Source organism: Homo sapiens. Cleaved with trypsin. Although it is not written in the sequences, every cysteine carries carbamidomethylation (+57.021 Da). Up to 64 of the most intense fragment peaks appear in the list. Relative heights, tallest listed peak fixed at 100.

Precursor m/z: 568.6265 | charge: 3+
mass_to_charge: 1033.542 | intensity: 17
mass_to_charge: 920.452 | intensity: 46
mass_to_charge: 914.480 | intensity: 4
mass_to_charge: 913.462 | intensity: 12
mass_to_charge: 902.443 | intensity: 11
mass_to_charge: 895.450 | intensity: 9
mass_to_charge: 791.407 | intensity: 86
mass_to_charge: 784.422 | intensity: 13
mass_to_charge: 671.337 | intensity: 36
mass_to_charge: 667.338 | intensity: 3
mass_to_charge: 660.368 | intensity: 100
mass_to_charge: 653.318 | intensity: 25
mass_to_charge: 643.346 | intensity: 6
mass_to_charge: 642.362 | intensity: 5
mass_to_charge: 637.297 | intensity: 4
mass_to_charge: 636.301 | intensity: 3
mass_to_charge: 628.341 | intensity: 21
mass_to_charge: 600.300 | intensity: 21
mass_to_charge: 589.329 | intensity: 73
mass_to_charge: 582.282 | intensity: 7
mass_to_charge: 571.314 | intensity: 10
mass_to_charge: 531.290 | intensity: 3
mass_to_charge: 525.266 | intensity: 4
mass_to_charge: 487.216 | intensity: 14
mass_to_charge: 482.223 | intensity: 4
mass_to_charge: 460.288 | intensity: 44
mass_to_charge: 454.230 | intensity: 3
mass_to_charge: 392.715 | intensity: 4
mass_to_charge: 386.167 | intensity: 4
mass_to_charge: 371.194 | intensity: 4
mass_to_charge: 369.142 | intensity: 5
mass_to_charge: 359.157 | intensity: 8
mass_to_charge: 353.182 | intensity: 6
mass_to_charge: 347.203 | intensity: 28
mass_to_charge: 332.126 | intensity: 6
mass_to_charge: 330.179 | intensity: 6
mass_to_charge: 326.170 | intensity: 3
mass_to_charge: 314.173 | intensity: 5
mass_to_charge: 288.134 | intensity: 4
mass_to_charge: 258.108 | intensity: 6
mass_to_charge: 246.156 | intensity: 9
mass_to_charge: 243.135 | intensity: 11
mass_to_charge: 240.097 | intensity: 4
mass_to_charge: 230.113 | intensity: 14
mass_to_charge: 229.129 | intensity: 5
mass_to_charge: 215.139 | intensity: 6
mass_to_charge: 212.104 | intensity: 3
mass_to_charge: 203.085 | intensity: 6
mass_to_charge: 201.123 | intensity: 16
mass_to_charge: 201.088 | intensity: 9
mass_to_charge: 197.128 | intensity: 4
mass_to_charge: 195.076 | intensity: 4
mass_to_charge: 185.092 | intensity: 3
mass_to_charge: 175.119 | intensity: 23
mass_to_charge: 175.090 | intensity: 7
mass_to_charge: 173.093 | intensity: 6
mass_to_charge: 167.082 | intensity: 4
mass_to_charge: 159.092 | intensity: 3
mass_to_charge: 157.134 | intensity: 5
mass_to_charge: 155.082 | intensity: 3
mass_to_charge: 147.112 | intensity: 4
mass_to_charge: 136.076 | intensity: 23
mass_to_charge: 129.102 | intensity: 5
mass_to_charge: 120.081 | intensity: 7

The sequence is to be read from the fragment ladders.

The precursor has m/z 568.6265 and charge 3+, which gives a neutral mass of 1702.858 Da.

y ions, from the C-terminus, starting at water plus a proton (19.018):
y1 175.119: +156.101 = R
y2 246.156: +71.037 = A
y3 347.203: +101.047 = T
y4 460.288: +113.085 = L/I
y5 589.329: +129.041 = E
y6 660.368: +71.039 = A
y7 791.407: +131.039 = M
y8 920.452: +129.045 = E
y9 1033.542: +113.090 = L/I
End of the y ladder to MH+: 670.32 = an unread stretch

b ions in order from the N-terminus, measured from a proton (1.007):
b2 230.113: +229.106 = possibly Q + T (order not shown)
b3 359.157: +129.044 = E
b4 487.216: +128.059 = Q
b5 600.300: +113.084 = L/I
b6 671.337: +71.037 = A
b7 784.422: +113.085 = L/I
b8 913.462: +129.040 = E

Result: <gap 229.106>EQLALEMAELTAR, incomplete where a mass is shown. L = Leu or Ile.

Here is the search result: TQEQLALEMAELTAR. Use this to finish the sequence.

229.106 = TQ (calculated 229.106)
Whole peptide: calculated 1702.856 Da, measured 1702.858.

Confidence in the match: high, 99%
Assigned peaks: 155.082 -> int TA-H2O | 173.093 -> int TA | 175.090 -> int MA-CO | 175.119 -> y1 | 197.128 -> int LT-H2O | 201.088 -> int AE | 203.085 -> int MA | 212.104 -> b2-H2O | 215.139 -> int LT | 229.129 -> y2-NH3 | 230.113 -> b2 | 240.097 -> int QE-H2O | 243.135 -> int LE | 246.156 -> y2 | 258.108 -> int QE | 314.173 -> int ALE | 330.179 -> y3-NH3 | 332.126 -> int EMA | 347.203 -> y3 | 353.182 -> int EQL-H2O | 359.157 -> b3 | 371.194 -> int EQL | 386.167 -> int QEQ | 460.288 -> y4 | 487.216 -> b4 | 589.329 -> y5 | 600.300 -> b5 | 642.362 -> y6-H2O | 643.346 -> y6-NH3 | 660.368 -> y6 | 671.337 -> b6 | 784.422 -> b7 | 791.407 -> y7 | 895.450 -> b8-H2O | 902.443 -> y8-H2O | 913.462 -> b8 | 920.452 -> y8 | 1033.542 -> y9